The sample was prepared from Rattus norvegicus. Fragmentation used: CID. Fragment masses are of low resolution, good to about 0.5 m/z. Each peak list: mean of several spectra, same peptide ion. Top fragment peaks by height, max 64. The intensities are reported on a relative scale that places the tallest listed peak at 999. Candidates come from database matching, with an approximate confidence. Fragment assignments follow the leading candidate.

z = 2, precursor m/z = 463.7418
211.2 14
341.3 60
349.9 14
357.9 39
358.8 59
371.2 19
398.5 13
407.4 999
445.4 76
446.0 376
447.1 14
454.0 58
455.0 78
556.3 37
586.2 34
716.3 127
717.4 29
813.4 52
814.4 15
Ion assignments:
b2	211.2
y3	341.3
y6^2+	358.8
b3	371.2
y7^2+	407.4
y5	556.3
b5	586.2
y6	716.3
y6 M+1	717.4
y7	813.4
y7 M+1	814.4
Sequence: IPC[Carbamidomethyl]SQPPK
Certainty: 99%
Next best: none
Mods: carbamidomethylation on C3 | Bond coverage: 4 of 7